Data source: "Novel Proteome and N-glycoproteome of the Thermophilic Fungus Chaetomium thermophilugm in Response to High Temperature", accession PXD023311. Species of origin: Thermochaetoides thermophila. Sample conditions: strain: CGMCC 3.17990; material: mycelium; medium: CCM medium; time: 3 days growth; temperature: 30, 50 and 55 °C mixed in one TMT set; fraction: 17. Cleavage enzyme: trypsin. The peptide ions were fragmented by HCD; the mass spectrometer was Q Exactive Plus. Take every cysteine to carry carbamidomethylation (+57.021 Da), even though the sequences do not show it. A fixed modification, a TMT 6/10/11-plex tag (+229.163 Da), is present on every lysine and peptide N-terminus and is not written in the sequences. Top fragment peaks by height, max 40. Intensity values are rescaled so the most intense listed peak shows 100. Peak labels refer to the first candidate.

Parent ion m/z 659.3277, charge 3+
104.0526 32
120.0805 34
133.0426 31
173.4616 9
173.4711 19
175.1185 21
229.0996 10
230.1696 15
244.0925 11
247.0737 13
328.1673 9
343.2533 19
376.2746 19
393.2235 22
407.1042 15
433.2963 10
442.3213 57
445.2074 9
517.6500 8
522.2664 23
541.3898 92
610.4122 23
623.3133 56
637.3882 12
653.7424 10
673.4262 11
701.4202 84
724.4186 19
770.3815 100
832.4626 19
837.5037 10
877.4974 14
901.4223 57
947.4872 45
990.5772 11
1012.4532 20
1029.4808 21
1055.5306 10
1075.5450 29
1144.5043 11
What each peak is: y1 (175.12); y3 (393.22); y4 (522.27); y5 (623.31); y6 (770.38); y7 (901.42); y8 (1029.48); y9 (1144.50); b1 (343.25); b2 (442.32); b3 (541.39); b4 (701.42); b5 (832.46); b6 (947.49); b7 (1075.55); y8-NH3 (1012.45); a4 (673.43); internal-DQ (244.09); internal-MD (247.07); internal-CMD (407.10); M immonium (104.05); F immonium (120.08); C(cam) immonium (133.04); cleaved tag (230.17)
Top candidate: LVVCMDQMFTEAFR (secure)
Elemental formula: C84[13C]4H139N20[15N]O24S3
Monoisotopic mass: 1974.9569 Da
Error: +2.2 ppm
Intensity explained: 81%
Protein match: Putative exocyst complex component sec3 protein (CTHT_0043330, G0S8T7)
Position in protein: 826-839
Precursor neutral mass: 1974.961 Da
Residues whose order the peaks leave open: A12-F13